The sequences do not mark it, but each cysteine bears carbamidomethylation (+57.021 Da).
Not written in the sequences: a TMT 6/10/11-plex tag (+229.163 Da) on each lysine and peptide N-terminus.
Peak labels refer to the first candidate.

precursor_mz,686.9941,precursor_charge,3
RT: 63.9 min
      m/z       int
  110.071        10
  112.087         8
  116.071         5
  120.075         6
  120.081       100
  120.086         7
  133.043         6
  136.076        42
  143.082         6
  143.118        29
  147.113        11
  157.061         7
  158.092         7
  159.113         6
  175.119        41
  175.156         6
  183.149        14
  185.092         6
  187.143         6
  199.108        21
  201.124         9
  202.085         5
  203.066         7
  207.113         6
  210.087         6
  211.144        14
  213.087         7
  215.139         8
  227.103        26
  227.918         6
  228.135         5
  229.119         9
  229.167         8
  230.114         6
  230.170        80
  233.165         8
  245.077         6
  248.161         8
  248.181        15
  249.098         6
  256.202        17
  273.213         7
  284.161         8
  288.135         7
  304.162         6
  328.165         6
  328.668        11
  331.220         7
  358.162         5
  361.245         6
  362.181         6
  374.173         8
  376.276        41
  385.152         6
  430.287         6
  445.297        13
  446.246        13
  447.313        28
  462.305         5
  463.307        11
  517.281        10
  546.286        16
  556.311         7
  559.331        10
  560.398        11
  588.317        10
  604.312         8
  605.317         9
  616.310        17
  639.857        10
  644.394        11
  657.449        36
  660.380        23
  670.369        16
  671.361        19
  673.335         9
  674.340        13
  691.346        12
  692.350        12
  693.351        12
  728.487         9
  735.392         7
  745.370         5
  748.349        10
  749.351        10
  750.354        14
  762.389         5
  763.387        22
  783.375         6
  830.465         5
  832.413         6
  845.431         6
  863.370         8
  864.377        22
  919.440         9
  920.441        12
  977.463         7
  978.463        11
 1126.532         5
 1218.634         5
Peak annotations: y1 at 175.119, y2 at 304.162, y4 at 546.286, y6 at 748.349, y7 at 863.370, b1 at 331.220, b2 at 446.246, b3 at 517.281, b4 at 604.312, b5 at 691.346, b6 at 762.389, y1-NH3 at 158.092, b5-H2O at 673.335, imm(R-NH3) at 112.087, imm(F) at 120.081, cleaved tag at 230.170
Match: TDASSASSFLDSDELER (0.99)
PTMs: only the fixed ones; Elemental formula: C82[13C]4H136N21[15N]O36; Calculated mass: 2057.9592 Da; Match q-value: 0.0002; Protein's organism: Homo sapiens; Order taken from the database: S7-L10, S12-D13, E14-L15

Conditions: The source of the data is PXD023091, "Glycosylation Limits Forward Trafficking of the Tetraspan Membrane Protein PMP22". The origin of the sample is Homo sapiens. The study asks how N-glycosylation and ER quality control factors limit plasma membrane trafficking of PMP22 and its Charcot-Marie-Tooth disease variants. Myc-tagged wild type, glycosylation-deficient N41Q and unstable L16P PMP22 were expressed in HEK293 cells and co-immunoprecipitated with anti-myc beads; interacting proteins were quantified by TMT 6-plex against mock (untagged) controls. Recorded for this sample: strain: HEK293; material: cell lysate; treatment: anti-myc co-immunoprecipitation (PMP22 bait); extract: anti-myc immunoprecipitate; method: TMT 6-plex, MudPIT LC-MS/MS. The sample was digested using trypsin. Precursor fragmentation: HCD.